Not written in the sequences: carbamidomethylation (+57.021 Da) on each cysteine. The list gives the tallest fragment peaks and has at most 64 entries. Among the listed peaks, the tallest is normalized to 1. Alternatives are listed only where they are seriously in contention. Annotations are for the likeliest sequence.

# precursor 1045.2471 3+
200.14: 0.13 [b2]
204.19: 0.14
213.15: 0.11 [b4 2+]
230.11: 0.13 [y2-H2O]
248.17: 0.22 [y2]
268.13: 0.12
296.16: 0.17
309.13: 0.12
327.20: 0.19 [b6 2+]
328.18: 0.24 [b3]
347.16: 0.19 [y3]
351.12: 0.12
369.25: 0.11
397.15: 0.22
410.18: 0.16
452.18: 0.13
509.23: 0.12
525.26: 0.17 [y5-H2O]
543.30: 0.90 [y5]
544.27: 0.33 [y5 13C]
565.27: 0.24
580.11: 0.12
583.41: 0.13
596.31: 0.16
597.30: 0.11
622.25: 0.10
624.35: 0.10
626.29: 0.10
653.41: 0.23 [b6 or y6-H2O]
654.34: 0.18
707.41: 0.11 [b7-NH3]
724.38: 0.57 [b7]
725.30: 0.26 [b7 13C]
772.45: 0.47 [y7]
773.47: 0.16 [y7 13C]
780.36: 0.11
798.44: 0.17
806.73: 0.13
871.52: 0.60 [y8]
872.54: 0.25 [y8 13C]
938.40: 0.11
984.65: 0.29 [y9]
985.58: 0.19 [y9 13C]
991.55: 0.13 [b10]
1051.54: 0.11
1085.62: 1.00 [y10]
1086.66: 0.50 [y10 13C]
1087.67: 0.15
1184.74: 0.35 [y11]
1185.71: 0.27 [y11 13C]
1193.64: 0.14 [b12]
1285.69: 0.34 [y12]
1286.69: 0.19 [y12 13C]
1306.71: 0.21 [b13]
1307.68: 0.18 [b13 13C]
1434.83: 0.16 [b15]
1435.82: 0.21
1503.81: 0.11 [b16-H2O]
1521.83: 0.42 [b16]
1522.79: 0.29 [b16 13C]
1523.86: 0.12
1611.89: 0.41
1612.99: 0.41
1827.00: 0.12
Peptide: AKQPDLAPGLTTIGASPTQ[Deamidated]TVTLVTQPVVTK [55%]; AKQPDLAPGLTTIGASPTQTVTLVTQPVVTK picked at isotope +1 [30%]; AKQPDLAPGLTTIGASPTQTVTLVTQ[Deamidated]PVVTK [5%]
Protein match: Dystrophin (DMD, P11532)
Position in protein: 2422-2452
Neutral mass: 3132.719 Da

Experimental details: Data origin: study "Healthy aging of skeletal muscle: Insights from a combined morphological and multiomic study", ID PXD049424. The biological material was derived from Homo sapiens. Sample details: material: skeletal muscle biopsy; clinical group: healthy (no neuromuscular disorder); extract: whole tissue protein lysate, tryptic digest. Peptides were produced with trypsin as the protease. Instrument and fragmentation method: Orbitrap Fusion Lumos, HCD. Fragment masses are of low resolution, good to about 0.5 m/z.